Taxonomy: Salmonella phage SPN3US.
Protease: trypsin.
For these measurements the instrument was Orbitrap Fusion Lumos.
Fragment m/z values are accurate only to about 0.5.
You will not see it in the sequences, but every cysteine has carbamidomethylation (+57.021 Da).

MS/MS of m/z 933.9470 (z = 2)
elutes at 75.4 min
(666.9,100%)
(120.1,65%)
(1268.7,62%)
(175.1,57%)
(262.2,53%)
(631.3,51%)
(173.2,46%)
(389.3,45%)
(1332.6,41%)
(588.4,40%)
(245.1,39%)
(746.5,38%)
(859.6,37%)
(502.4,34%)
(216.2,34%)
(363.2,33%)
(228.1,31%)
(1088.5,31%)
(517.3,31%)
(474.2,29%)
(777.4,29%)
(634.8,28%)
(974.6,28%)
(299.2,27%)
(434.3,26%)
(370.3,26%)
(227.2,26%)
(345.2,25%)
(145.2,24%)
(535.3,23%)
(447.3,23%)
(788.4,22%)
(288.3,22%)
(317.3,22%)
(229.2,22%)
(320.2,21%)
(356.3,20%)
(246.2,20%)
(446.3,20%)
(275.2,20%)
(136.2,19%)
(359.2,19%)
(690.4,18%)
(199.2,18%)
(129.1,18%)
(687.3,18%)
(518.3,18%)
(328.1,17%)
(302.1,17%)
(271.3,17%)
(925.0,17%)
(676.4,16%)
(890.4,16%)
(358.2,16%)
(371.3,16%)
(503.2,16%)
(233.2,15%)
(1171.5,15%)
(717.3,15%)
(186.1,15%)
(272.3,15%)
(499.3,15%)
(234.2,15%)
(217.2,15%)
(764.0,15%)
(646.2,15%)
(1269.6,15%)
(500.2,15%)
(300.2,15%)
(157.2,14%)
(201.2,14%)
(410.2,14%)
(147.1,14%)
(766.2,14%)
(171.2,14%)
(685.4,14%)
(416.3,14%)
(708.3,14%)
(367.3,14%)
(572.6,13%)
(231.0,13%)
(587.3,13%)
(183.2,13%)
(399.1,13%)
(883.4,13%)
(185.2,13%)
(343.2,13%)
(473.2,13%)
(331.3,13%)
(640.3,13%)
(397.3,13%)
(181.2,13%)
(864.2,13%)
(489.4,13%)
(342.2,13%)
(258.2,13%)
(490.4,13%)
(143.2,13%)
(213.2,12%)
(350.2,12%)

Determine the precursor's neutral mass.
1865.879 Da, where the mass equals 2 times (m/z − 1.00728).

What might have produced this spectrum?
1) TAFNTPM[Oxidation]NDIDELTIR, confident

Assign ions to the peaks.
  175.1 y1
  288.3 y2
  389.3 y3
  502.4 y4
  631.3 y5
  746.5 y6
  859.6 y7
  974.6 y8
  1088.5 y9
  1332.6 y11
  666.9 y11++
  173.2 b2
  320.2 b3
  434.3 b4
  535.3 b5
  157.2 y1-H2O
  271.3 y2-NH3
  302.1 b3-H2O
  416.3 b4-H2O
  517.3 b5-H2O
  145.2 a2
  925.0 p-H2O++
  120.1 immonium F

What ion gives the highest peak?
The ion at m/z 666.9 is y11++, corresponding to the last 11 residues (PMNDIDELTIR), charge 2+.

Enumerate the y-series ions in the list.
y1, y2, y3, y4, y5, y6, y7, y8, y9 and y11.